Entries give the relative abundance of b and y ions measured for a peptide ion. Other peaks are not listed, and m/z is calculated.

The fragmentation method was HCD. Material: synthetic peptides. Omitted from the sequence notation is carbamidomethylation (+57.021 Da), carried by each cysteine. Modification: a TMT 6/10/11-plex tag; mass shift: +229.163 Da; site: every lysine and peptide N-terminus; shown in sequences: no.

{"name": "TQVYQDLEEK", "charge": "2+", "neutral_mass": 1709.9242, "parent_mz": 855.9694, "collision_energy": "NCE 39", "MZ": [331.218, 376.276, 459.276, 505.318, 558.345, 634.361, 721.408, 747.445, 849.467, 862.472, 964.494, 990.531, 1077.578, 1153.594, 1206.620, 1252.662, 1335.663, 1380.721], "ab": [49, 60, 100, 43, 67, 25, 32, 55, 20, 24, 56, 17, 14, 31, 15, 11, 9, 7], "label": ["b1", "y1", "b2", "y2", "b3", "y3", "b4", "y4", "b5", "y5", "b6", "y6", "b7", "y7", "b8", "y8", "b9", "y9"]}

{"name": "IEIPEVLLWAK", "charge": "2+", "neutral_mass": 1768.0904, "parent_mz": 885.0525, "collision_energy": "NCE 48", "MZ": [343.254, 376.276, 447.313, 472.297, 585.381, 633.392, 682.434, 746.476, 811.476, 859.560, 910.545, 1023.629], "ab": [43, 18, 15, 100, 20, 10, 2, 3, 12, 1, 5, 2], "label": ["b1", "y1", "y2", "b2", "b3", "y3", "b4", "y4", "b5", "y5", "b6", "b7"]}

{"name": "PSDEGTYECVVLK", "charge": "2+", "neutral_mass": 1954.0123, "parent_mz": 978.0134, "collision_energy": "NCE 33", "MZ": [327.223, 376.276, 414.255, 489.360, 529.282, 588.428, 658.325, 687.497, 715.346, 816.394, 847.527, 976.570, 1108.500, 1139.633, 1240.681, 1268.530, 1297.702, 1367.599, 1426.745, 1466.667, 1541.772, 1579.751, 1628.804], "ab": [1, 100, 13, 71, 98, 37, 28, 11, 8, 17, 16, 11, 17, 6, 1, 11, 7, 14, 11, 12, 2, 5, 1], "label": ["b1", "y1", "b2", "y2", "b3", "y3", "b4", "y4", "b5", "b6", "y5", "y6", "b8", "y7", "y8", "b9", "y9", "b10", "y10", "b11", "y11", "b12", "y12"]}

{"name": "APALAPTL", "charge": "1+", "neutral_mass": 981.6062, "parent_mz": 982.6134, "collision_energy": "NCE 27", "MZ": [301.207, 330.202, 398.260, 401.239, 469.297, 582.381, 653.418, 682.413, 851.519], "ab": [19, 11, 2, 3, 11, 40, 100, 23, 9], "label": ["b1", "y3", "b2", "y4", "b3", "b4", "b5", "y7", "b7"]}

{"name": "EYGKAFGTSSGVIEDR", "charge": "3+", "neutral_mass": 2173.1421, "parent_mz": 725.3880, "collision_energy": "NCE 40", "MZ": [175.119, 290.146, 359.213, 419.188, 468.781, 504.300, 522.276, 532.273, 577.834, 579.298, 606.345, 631.341, 656.869, 688.362, 700.385, 743.901, 772.411, 775.394, 798.433, 821.946, 826.944, 862.427, 878.488, 908.476, 943.009, 963.474, 1000.522, 1007.593, 1020.496, 1167.564, 1238.601], "ab": [100, 37, 28, 5, 8, 11, 9, 4, 9, 5, 7, 3, 7, 5, 9, 12, 39, 6, 3, 11, 5, 9, 3, 10, 2, 5, 9, 2, 15, 13, 12], "label": ["y1", "y2", "b1", "y3", "b4^2", "b5^2", "b2", "y4", "b6^2", "b3", "b7^2", "y5", "b8^2", "y6", "b9^2", "b10^2", "b11^2", "y7", "y13^2", "b12^2", "y14^2", "y8", "b13^2", "y15^2", "b14^2", "y9", "b15^2", "b5", "y10", "y11", "y12"]}

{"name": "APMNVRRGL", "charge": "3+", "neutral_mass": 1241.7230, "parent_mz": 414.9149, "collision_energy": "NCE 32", "MZ": [132.102, 189.123, 300.701, 301.207, 345.224, 357.722, 398.260, 449.760, 471.769, 527.811, 529.301, 643.344], "ab": [2, 2, 3, 100, 6, 1, 8, 3, 24, 1, 21, 9], "label": ["y1", "y2", "y5^2", "b1", "y3", "y6^2", "b2", "b6^2", "y8^2", "b7^2", "b3", "b4"]}

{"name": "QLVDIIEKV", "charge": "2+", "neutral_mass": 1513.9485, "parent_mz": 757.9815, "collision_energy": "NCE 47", "MZ": [358.229, 471.313, 475.344, 570.381, 604.387, 685.408, 717.471, 798.492, 830.555, 911.576, 945.582, 1040.619, 1044.650, 1157.734], "ab": [100, 45, 19, 14, 12, 84, 8, 13, 5, 3, 3, 2, 1, 1], "label": ["b1", "b2", "y2", "b3", "y3", "b4", "y4", "b5", "y5", "b6", "y6", "b7", "y7", "y8"]}

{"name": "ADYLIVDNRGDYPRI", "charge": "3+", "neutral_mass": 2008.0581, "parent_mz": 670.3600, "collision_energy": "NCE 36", "MZ": [132.102, 301.207, 385.256, 416.234, 495.759, 548.319, 553.273, 579.298, 645.356, 659.349, 673.867, 692.382, 720.367, 731.380, 797.423, 805.466, 812.912, 854.936, 861.438, 904.534, 1019.561], "ab": [1, 6, 7, 25, 100, 49, 2, 20, 5, 3, 1, 41, 9, 73, 10, 22, 11, 2, 2, 6, 36], "label": ["y1", "b1", "y3", "b2", "y8^2", "y4", "y9^2", "b3", "b9^2", "y11^2", "b10^2", "b4", "y6", "b11^2", "y13^2", "b5", "b12^2", "y14^2", "b13^2", "b6", "b7"]}